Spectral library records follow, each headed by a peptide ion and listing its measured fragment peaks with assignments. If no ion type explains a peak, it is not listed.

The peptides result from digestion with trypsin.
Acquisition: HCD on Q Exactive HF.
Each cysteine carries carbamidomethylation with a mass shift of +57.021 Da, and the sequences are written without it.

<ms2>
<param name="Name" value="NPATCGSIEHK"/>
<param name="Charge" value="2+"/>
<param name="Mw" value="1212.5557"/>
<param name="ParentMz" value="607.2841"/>
<mass_to_charge>102.055 110.071 129.102 130.086 147.112 184.107 195.075 212.102 265.129 266.113 266.159 270.143 283.139 284.170 395.200 413.214 541.259 550.260 670.352 830.381 913.408 931.425 1002.462</mass_to_charge>
<y>10 57 100 25 55 19 35 66 14 43 25 11 22 44 10 14 13 29 29 32 9 48 22</y>
<annotation>"imm. E" "imm. H" "y_1-H2O" "y_1-NH3" "y_1" "a_2" "b_2-NH3" "b_2" "b_3-H2O" "b_3-NH3" "y_2-H2O" "internal-PAT" "b_3" "y_2" "y_3-H2O" "y_3" "y_10-H2O++" "y_10++" "y_6" "y_7" "y_8-H2O" "y_8" "y_9"</annotation>
</ms2>
Reliability: confident, 99%